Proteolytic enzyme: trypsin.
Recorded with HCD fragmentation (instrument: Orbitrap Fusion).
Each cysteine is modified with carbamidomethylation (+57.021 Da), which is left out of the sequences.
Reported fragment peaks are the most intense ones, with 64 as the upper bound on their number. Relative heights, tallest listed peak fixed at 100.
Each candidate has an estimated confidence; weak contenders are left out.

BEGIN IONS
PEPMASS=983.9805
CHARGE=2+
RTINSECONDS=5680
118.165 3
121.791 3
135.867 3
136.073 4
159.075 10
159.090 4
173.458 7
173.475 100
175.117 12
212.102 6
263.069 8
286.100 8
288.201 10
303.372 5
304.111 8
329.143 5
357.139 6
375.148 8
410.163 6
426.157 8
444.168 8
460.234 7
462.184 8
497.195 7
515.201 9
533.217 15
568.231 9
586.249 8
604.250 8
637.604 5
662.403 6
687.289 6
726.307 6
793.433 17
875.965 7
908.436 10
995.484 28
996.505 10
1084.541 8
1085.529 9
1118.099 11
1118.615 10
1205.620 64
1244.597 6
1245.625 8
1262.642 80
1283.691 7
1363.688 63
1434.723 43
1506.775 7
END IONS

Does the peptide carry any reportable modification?
Modifications to report: none.

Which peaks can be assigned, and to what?
175.117 is y(1) | 288.201 is y(2) | 793.433 is y(6) | 995.484 is y(8) | 1205.620 is y(10) | 1262.642 is y(11) | 1363.688 is y(12) | 1434.723 is y(13) | 159.075 is b(2) | 375.148 is b(4) | 462.184 is b(5) | 533.217 is b(6) | 604.250 is b(7) | 1245.625 is y(11)-NH3 | 357.139 is b(4)-H2O | 444.168 is b(5)-H2O | 515.201 is b(6)-H2O | 586.249 is b(7)-H2O | 687.289 is b(8)-H2O | 286.100 is internal STD-H2O | 304.111 is internal STD

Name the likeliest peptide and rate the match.
  ASTDSAATGPISDMFNIIR	0.99

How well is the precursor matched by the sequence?
Theoretical m/z = 983.9806, thus error = -0.1 ppm.

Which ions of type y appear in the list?
y1, y2, y6, y8, y10, y11, y12 and y13.

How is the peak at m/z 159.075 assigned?
The ion observed at m/z 159.075 is b(2). It represents the first 2 residues (AS), charge 1+.

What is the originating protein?
Hydroxysteroid dehydrogenase-like protein 2 (H4Q32_022564, A0ABQ8MDP8), residues 299 to 317.